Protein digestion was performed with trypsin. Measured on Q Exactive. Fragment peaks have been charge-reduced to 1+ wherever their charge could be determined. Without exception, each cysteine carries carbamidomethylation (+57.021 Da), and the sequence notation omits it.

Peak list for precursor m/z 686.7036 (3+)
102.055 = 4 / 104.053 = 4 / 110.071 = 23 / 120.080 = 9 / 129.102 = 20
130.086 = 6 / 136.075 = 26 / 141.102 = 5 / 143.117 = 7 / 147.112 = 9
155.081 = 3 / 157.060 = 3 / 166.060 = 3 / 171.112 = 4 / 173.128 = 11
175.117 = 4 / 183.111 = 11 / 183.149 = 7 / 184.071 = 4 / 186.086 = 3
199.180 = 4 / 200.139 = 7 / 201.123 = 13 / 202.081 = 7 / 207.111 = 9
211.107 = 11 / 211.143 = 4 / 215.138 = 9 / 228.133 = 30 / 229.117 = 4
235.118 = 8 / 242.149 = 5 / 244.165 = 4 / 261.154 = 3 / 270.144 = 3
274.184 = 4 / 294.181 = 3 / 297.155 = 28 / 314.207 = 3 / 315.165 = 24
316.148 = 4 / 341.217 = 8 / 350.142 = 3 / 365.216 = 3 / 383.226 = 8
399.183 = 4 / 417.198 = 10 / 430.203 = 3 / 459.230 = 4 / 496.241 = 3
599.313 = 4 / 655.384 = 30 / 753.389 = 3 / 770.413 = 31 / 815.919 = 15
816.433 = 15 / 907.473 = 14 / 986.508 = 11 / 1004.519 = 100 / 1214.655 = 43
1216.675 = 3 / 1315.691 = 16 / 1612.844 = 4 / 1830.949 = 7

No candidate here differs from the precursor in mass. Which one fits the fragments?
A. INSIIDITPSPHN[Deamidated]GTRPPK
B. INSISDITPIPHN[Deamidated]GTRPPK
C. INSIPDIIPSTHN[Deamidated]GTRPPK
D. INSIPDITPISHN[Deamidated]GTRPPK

B, namely INSISDITPIPHN[Deamidated]GTRPPK. Totals of matched b and y ions: 12 for A, 14 for B, 11 for C and 11 for D.

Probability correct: 99%
Labelled peaks:
110.071 Imm-H
129.102 y1-H2O
130.086 y1-NH3
147.112 y1
171.112 y3^2
173.128 SI-CO internal
183.111 SI-H2O internal
183.149 PI-CO internal
184.071 NS-H2O internal
200.139 a2
201.123 SI internal
202.081 NS internal
211.107 b2-NH3
211.143 PI internal
215.138 IT internal
228.133 b2
229.117 DI internal
235.118 PH internal
244.165 y2
297.155 b3-H2O
315.165 b3
316.148 ISD internal
341.217 y3
350.142 PHN[Deamidated] internal
417.198 SDIT internal
430.203 N[Deamidated]GTR internal
599.313 y11-NH3^2
655.384 y6
753.389 y7-NH3
770.413 y7
815.919 y15^2
907.473 y8
986.508 y9-H2O
1004.519 y9
1214.655 y11
1315.691 y12
1612.844 y15-H2O
1830.949 y17